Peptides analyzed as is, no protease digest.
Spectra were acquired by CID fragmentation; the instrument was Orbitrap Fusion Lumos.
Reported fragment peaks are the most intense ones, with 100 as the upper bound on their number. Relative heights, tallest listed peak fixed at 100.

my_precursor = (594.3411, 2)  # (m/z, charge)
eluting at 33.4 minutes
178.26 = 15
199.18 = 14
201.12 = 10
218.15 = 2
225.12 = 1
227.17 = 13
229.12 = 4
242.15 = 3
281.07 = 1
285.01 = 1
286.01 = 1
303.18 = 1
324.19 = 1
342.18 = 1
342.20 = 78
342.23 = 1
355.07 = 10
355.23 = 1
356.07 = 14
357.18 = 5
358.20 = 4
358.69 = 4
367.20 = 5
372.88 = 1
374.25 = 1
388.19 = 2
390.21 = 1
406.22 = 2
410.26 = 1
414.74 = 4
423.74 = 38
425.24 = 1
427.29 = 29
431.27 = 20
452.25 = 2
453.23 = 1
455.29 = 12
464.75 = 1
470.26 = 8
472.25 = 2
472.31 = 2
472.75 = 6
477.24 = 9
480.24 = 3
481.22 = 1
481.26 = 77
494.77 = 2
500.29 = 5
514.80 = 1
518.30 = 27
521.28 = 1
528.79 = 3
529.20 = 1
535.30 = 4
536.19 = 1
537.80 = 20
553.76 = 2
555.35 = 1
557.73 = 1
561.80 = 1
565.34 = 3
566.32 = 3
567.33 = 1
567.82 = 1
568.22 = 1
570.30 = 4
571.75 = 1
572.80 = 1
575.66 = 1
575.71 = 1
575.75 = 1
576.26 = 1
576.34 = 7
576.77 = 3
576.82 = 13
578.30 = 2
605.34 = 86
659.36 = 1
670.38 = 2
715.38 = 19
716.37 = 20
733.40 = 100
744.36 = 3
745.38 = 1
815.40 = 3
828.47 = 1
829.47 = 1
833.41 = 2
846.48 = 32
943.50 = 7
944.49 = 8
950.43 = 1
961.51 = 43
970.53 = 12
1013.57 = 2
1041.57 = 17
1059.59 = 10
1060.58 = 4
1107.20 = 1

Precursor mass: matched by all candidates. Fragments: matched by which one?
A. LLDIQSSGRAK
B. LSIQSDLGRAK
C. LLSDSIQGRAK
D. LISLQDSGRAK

Answer: A (LLDIQSSGRAK). Counting the matched b and y ions gives 19 for A, 8 for B, 10 for C and 14 for D.

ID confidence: high, 99%
Peak annotations:
- a2, 199.18
- y2-NH3, 201.12
- y2, 218.15
- b2, 227.17
- internal LD, 229.12
- internal IQ, 242.15
- b3-H2O, 324.19
- b3, 342.20
- internal DIQ, 357.18
- y7-H2O++, 358.20
- y7-NH3++, 358.69
- y7++, 367.20
- y3, 374.25
- internal SSGR, 388.19
- y8-H2O++, 414.74
- y8++, 423.74
- a4, 427.29
- y4, 431.27
- b4, 455.29
- internal LDIQ, 470.26
- y9-H2O++, 472.25
- y9-NH3++, 472.75
- y9++, 481.26
- y5-H2O, 500.29
- y5, 518.30
- b10++, 521.28
- y10-H2O++, 528.79
- y10++, 537.80
- b5-H2O, 565.34
- b5-NH3, 566.32
- y6, 605.34
- b6, 670.38
- y7-H2O, 715.38
- y7-NH3, 716.37
- y7, 733.40
- y8-H2O, 828.47
- y8, 846.48
- y9-H2O, 943.50
- y9-NH3, 944.49
- y9, 961.51
- b9, 970.53
- a10, 1013.57
- b10, 1041.57